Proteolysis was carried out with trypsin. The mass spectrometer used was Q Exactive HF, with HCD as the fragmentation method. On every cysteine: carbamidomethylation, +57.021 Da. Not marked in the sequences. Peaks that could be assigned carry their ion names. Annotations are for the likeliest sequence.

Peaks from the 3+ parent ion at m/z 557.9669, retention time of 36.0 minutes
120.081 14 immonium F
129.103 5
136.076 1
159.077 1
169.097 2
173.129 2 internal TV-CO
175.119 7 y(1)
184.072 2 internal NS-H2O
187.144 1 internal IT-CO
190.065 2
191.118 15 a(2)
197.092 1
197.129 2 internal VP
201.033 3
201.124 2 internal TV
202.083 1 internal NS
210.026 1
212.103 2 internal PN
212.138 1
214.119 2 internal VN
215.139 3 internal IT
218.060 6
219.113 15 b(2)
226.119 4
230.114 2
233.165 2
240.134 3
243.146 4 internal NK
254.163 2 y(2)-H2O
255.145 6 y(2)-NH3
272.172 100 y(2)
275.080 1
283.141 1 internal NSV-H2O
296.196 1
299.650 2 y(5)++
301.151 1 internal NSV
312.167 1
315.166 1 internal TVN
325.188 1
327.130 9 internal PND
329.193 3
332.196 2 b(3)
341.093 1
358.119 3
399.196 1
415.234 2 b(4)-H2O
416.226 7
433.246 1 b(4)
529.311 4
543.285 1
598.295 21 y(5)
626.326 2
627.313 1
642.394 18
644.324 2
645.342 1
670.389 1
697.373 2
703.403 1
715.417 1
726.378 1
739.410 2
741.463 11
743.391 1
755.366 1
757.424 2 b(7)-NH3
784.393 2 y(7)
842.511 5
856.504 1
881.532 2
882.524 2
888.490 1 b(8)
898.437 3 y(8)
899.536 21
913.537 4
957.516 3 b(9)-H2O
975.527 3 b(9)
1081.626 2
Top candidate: AFITVNKNSVPNDPR
Reliability: 99%
Not ruled out: none close
Mods: none; Elemental formula: C73H118N22O23; Theoretical neutral mass: 1670.8740 Da; Share of listed intensity explained: 63%; Backbone bonds with an ion: 9 of 14; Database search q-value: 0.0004; Residues whose order the peaks leave open: A1-F2, V5-K7, P11-D13
Looks chimeric with: GCGTVLLSGPR (2+, m/z 558.80): 218.060 = b(2) | 275.080 = b(3) | 329.193 = y(3) | 416.226 = y(4) | 529.311 = y(5) | 642.394 = y(6) | 741.463 = y(7) | 842.511 = y(8) | 899.536 = y(9)